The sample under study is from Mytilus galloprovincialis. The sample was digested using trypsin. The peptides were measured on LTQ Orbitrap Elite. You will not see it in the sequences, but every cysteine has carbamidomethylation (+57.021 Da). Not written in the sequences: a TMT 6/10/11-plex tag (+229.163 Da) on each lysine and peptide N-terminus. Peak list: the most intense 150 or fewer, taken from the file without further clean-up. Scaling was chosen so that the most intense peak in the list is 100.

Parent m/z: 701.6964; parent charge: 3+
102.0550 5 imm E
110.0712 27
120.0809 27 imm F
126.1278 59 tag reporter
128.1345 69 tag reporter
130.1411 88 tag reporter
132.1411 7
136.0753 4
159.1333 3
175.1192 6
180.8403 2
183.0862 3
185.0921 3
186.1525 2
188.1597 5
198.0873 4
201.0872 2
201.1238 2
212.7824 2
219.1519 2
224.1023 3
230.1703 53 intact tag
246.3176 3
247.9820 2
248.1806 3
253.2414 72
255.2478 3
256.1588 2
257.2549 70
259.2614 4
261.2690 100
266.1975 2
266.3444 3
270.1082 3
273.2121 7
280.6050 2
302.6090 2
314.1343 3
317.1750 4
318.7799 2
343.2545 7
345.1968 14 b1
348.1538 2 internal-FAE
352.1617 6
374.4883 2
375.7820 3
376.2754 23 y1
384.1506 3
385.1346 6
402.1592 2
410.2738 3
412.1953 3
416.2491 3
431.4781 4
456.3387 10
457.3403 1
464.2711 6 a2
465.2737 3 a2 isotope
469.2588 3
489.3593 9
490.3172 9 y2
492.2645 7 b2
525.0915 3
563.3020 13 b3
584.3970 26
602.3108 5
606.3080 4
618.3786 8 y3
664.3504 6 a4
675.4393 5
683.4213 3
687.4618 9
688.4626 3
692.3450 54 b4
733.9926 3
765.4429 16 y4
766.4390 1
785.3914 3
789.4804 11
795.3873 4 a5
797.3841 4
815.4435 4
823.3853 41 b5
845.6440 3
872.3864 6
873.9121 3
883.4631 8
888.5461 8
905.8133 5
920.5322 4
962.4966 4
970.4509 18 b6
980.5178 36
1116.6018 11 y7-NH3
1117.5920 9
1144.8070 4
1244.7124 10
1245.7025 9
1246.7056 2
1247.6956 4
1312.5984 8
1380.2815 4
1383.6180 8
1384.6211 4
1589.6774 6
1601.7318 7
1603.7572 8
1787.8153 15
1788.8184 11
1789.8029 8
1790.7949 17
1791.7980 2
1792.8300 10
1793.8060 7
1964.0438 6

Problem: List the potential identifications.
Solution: DFAEMFPDRFQNK
Est. probability: 99%

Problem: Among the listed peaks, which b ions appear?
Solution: b1, b2, b3, b4, b5 and b6.